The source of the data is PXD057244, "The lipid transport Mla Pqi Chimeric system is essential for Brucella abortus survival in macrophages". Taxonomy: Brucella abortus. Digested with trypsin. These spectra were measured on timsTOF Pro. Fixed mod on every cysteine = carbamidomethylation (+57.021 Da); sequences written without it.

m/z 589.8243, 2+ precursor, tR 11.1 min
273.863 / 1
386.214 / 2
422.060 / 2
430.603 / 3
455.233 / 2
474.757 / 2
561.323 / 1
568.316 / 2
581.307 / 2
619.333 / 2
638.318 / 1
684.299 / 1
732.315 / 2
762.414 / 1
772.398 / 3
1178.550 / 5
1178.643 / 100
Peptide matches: {"LRHPDNLTGR": 0.90}
Molecular formula: C49H83N19O15 | Error: +2.1 ppm | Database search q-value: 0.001 | Source protein: Hypothetical 7-alpha-hydroxysteroid dehydrogenase (BruAb1_1605, Q57BQ6) | Location: 214-223 | Organism: Brucella abortus | Observed mass: 1177.634 Da
Fragment assignments:
273.863 / 1 ?
386.214 / 2 ?
422.060 / 2 ?
430.603 / 3 ?
455.233 / 2 y8++
474.757 / 2 ?
561.323 / 1 ?
568.316 / 2 ?
581.307 / 2 precursor-NH3++
619.333 / 2 b5
638.318 / 1 ?
684.299 / 1 ?
732.315 / 2 ?
762.414 / 1 ?
772.398 / 3 y7
1178.550 / 5 ?
1178.643 / 100 precursor